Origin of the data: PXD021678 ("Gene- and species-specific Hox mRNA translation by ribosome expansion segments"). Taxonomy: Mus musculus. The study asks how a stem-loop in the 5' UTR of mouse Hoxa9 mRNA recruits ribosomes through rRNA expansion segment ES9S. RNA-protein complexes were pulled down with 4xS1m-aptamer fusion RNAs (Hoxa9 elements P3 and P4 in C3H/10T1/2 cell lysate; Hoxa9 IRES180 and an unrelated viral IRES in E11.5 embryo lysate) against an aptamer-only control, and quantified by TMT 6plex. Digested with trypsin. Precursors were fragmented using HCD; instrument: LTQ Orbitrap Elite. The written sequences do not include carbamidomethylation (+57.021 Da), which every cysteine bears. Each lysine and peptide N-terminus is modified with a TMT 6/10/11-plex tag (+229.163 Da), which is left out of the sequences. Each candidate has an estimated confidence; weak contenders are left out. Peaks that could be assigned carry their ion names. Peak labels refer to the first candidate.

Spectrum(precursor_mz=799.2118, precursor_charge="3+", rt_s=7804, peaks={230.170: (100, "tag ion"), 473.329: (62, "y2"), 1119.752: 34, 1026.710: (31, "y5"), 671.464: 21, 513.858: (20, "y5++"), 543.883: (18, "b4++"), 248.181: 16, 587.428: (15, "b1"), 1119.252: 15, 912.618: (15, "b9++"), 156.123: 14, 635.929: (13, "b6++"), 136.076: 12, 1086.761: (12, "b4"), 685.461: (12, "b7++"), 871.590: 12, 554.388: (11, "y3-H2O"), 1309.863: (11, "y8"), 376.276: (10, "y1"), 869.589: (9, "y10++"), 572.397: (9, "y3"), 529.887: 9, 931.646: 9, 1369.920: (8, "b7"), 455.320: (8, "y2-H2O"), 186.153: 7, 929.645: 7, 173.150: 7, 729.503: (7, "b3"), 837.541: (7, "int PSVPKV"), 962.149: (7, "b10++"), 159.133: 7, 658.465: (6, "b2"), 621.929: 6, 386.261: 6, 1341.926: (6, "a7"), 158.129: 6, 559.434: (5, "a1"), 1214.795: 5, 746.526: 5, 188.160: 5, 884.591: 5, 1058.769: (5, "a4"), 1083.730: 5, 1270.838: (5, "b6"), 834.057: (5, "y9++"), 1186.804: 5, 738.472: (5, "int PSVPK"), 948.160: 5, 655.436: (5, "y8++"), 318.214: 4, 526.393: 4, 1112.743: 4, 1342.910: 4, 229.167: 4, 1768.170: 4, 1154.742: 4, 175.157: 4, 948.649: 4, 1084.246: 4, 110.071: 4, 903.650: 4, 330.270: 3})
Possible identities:
1. KAAKPSVPKVPK [confident, 99%]
Mods: only the fixed ones; Formula: C98[13C]20H204N21[15N]5O24; Calculated monoisotopic mass: 2394.6065 Da; Error: +3.0 ppm; Explained intensity: 61%; Bonds covered: 9 of 11; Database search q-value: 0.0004; Protein's organism: Mus musculus; Order not shown by the fragments: P5-S6, P8-K9